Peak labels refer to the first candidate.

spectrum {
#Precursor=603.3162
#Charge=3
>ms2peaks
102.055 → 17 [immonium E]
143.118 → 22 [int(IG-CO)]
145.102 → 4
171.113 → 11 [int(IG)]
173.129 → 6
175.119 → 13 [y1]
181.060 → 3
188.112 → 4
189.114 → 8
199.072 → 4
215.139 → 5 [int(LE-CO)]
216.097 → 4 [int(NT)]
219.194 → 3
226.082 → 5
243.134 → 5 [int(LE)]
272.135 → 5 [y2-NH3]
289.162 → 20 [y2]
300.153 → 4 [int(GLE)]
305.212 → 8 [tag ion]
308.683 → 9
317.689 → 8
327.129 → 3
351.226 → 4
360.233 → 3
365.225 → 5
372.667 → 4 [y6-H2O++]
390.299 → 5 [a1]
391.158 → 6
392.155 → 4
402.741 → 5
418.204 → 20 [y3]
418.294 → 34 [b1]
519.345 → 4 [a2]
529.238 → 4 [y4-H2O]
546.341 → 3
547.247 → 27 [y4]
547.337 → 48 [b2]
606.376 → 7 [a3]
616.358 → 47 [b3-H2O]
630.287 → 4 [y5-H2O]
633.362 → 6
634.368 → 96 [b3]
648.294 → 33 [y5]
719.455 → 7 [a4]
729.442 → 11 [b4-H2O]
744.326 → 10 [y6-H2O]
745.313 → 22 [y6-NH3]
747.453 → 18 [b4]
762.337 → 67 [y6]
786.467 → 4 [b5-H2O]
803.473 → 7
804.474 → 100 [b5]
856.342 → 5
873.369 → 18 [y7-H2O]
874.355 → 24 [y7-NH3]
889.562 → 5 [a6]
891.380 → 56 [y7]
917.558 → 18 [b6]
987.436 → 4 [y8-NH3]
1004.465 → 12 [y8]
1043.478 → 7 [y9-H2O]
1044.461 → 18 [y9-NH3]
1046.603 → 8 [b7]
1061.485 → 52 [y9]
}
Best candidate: [iTRAQ8plex]-LESIGLENTEENR (confident)
Share of listed intensity explained: 90% | Bond coverage: 12 of 12 | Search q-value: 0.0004 | From protein: fructose-bisphosphate aldolase (PTTT1_LOCUS32960, A0A8J9X6Q1) | Species: Phaeodactylum tricornutum | Stretches of unproven order: none

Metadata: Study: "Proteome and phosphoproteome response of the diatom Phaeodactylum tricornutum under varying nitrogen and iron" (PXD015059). Organism(s): Phaeodactylum tricornutum. Experimental condition: material: cells. Cleavage enzyme: trypsin. Instrument used: LTQ Orbitrap Velos.